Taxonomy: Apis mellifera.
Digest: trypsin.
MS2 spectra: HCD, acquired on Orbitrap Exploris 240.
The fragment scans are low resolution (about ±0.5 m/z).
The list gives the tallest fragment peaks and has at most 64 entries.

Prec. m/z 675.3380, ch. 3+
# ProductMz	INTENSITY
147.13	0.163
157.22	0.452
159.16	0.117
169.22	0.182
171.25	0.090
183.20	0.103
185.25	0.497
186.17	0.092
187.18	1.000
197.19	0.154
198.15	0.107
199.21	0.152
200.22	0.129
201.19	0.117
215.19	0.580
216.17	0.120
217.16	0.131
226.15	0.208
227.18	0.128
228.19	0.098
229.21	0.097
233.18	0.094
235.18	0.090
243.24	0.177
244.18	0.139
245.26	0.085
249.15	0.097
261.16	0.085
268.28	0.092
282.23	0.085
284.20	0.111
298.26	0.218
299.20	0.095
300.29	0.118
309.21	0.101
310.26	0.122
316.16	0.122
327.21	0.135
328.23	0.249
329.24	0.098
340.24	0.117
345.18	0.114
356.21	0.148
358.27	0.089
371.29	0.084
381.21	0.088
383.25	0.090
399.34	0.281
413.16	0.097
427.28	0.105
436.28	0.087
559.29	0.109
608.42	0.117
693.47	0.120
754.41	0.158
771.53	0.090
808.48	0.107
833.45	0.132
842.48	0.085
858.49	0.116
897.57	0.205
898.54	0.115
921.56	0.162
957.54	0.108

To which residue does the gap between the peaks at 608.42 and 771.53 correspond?
The gap amounts to 163.11; the matching residue is tyrosine (Y) at residue mass 163.06.

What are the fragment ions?
147.13 = y1 +K; 310.26 = y2 +Y; 608.42 = y5 +NAL; 771.53 = y6 +Y; 842.48 = y7 +A; 957.54 = y8 +D; 215.19 = b2 +DV; 328.23 = b3 +L; 399.34 = b4 +A; 754.41 = y6-NH3; 197.19 = b2-H2O; 187.18 = a2; 300.29 = a3; 371.29 = a4

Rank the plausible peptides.
DVLAIEPQNSDAYNALYK
Confidence in the match: almost certain

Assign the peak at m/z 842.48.
At m/z 842.48 the ion is y7, which denotes the last 7 residues (AYNALYK), charge 1+.

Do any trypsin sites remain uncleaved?
Missed cleavages: none.